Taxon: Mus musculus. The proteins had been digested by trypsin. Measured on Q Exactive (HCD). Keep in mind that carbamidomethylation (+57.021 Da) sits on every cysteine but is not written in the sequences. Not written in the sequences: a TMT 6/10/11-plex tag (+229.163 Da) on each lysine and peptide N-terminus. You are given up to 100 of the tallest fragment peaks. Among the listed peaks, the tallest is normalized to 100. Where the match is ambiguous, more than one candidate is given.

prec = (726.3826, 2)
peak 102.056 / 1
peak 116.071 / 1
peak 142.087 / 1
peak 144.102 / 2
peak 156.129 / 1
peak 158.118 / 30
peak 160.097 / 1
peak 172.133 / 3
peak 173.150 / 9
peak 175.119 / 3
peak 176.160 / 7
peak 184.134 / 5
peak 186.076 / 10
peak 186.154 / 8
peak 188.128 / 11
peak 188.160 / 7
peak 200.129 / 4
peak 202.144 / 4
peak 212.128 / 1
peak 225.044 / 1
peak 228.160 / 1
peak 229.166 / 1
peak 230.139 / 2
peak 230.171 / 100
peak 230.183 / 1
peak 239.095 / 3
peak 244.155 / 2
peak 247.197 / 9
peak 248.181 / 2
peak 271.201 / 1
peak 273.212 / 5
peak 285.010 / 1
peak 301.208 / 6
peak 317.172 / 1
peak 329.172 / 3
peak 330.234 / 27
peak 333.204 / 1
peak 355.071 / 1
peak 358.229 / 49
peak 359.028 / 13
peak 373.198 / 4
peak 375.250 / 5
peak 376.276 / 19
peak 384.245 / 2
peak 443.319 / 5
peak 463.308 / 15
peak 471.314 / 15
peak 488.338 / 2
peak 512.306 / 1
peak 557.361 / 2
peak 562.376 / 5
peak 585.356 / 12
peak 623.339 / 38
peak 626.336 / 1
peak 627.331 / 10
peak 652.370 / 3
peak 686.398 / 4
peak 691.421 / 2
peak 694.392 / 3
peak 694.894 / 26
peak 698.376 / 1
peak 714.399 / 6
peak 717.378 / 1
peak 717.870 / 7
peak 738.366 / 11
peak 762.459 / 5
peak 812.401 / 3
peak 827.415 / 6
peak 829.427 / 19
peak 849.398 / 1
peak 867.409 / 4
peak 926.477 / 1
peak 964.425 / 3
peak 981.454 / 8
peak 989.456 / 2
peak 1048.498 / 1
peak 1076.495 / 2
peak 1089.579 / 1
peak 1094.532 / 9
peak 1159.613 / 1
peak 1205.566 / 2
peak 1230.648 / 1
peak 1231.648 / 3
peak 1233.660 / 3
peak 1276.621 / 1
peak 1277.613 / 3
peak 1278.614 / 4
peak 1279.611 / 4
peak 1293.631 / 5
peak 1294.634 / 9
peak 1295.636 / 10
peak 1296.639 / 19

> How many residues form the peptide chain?
8 amino acid residues.

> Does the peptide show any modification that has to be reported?
No, nothing to report.

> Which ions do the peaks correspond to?
376.276  y1
463.308  y2
623.339  y3
738.366  y4
867.409  y5
981.454  y6
1094.532  y7
358.229  b1
471.314  b2
585.356  b3
714.399  b4
829.427  b5
989.456  b6
1076.495  b7
849.398  y5-H2O
964.425  y6-NH3
812.401  b5-NH3
330.234  a1
443.319  a2
557.361  a3
1048.498  a7
717.378  precursor-H2O^2+
717.870  precursor-NH3^2+
102.056  immonium E
230.171  cleaved tag

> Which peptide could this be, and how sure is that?
* QLNEDCSK - 0.99

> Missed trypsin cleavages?
The peptide contains none.

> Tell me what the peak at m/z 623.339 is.
m/z 623.339 represents y3, namely the last 3 residues (CSK), charge 1+.

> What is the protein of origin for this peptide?
CCN family member 1 (Ccn1, P18406), residues 59 to 66.

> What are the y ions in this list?
y1, y2, y3, y4, y5, y6 and y7.